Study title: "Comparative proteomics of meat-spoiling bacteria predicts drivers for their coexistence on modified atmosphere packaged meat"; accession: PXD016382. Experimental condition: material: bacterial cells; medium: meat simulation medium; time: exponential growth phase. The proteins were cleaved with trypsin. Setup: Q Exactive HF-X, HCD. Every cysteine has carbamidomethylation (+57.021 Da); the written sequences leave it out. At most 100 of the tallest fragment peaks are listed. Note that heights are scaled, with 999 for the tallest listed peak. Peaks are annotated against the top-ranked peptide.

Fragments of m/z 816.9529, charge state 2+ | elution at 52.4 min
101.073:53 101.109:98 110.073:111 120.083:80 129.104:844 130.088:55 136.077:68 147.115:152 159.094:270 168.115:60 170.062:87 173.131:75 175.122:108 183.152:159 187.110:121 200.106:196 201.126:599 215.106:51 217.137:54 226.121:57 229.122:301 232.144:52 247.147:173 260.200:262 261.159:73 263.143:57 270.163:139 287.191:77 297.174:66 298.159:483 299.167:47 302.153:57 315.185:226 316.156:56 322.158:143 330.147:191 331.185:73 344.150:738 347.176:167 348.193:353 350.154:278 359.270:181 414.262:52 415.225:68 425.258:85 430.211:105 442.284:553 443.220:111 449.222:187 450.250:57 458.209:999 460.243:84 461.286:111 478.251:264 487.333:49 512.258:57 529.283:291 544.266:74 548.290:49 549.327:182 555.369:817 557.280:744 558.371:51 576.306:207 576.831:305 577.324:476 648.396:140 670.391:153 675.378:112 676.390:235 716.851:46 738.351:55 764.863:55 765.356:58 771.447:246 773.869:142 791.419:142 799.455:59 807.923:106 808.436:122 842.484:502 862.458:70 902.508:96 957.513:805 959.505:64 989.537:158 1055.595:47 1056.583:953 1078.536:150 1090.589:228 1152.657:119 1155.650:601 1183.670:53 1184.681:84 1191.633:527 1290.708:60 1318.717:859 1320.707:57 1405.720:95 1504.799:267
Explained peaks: y10 1056.583 | y12 1318.717 | y5 555.369 | y9 957.513 | y11 1155.650 | y4 442.284 | y8 842.484 | b2-17 298.159 | b4 577.324 | int. WY 350.154 | imm W 159.094 | y13 1504.799 | b3 478.251 | y7 771.447 | b5 676.390 | b2 315.185 | int. WYV 449.222 | a4 549.327 | y6 670.391 | b9 1078.536 | int. WY-28 322.158 | b6 791.419 | a5 648.396 | precursor-17^2+ 808.436 | int. VD-28 187.110 | y1 175.122 | a1 101.109 | y4-17 425.258 | b3-18 460.243 | a2 287.191 | b7 862.458 | imm Y 136.077 | b2-18 297.174 | int. YV 263.143 | y2 232.144 | int. VD 215.106
Suggested sequence: KWYVVDATDIPLGR, confident, 99%
Formula: C76H117N19O21 | Theoretical neutral mass: 1631.8671 Da | Error: +14.8 ppm | Intensity explained: 48% | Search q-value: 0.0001
Likely interfering peptide: DIDVTTSNLVDISNK [z=2] - y1 147.115 | b2 229.122 | y2 261.159 | b3 344.150 | y3 348.193 | b4 443.220 | b5 544.266 | y5 576.306 | y6 675.378 | y8 902.508 | y9 989.537 | y10 1090.589 | y11 1191.633 | y12 1290.708